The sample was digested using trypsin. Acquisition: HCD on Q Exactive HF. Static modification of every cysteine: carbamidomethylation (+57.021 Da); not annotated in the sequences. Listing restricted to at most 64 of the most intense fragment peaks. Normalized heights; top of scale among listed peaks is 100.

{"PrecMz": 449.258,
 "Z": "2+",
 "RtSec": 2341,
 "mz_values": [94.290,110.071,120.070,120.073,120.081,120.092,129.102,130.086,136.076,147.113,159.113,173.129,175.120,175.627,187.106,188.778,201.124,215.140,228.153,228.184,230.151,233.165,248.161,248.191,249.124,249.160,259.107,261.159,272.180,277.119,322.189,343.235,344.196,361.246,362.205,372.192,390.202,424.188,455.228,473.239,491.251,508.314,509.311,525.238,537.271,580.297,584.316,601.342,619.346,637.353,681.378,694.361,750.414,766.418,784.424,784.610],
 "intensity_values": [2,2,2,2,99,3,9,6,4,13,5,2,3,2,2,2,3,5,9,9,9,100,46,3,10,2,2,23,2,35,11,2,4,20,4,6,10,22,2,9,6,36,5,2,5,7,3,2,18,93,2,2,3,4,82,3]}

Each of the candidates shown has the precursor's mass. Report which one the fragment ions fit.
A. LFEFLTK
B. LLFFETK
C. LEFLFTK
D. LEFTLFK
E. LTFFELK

The answer is A. Per candidate, the matched b and y ions number 9 for A, 3 for B, 5 for C, 5 for D and 4 for E.

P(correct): 99%
Assignments: 120.081 imm F; 129.102 y1-18; 130.086 y1-17; 147.113 y1; 215.140 internal LT; 230.151 y2-18; 233.165 a2; 248.161 y2; 249.124 internal FE-28; 259.107 internal FE-18; 261.159 b2; 277.119 internal FE; 343.235 y3-18; 361.246 y3; 362.205 a3; 372.192 b3-18; 390.202 b3; 424.188 internal FEF; 491.251 internal EFLT; 508.314 y4; 537.271 b4; 619.346 y5-18; 637.353 y5; 766.418 y6-18; 784.424 y6